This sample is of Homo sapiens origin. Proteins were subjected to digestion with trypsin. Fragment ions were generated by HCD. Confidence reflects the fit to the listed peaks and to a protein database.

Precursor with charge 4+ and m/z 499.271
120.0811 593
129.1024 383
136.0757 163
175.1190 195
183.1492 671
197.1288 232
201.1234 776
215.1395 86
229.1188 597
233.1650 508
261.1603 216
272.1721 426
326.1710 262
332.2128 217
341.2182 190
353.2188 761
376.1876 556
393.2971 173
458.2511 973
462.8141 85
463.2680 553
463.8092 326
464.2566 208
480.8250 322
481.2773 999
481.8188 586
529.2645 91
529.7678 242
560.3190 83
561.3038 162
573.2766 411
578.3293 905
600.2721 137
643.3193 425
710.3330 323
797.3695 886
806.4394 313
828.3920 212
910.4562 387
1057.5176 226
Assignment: QLKQPIDIFLSHDWPR picked at isotope +1
Posterior probability: 0.50
Competing matches: Q(+0.98)LKQPIDIFLSHDWPR, probability 0.30; QLKQ(+0.98)PIDIFLSHDWPR, probability 0.05
From protein: Lariat debranching enzyme (DBR1, Q9UK59); Protein positions: 163-178; Species: Homo sapiens
Peak identities for the first candidate: 481.2773 -> b4-NH3, 458.2511 -> y3, 578.3293 -> b5-NH3, 797.3695 -> y6, 201.1234 -> internal-LS, 353.2188 -> b3-NH3, 229.1188 -> internal-ID, 120.0811 -> immonium F, 376.1876 -> internal-DIF, 233.1650 -> internal-IF-CO, 272.1721 -> y2, 643.3193 -> y10++, 573.2766 -> y4, 910.4562 -> y7, 710.3330 -> y5, 806.4394 -> b7-NH3, 326.1710 -> internal-PID, 529.7678 -> y8++ 13C, 1057.5176 -> y8, 261.1603 -> internal-IF, 175.1190 -> y1, 529.2645 -> y8++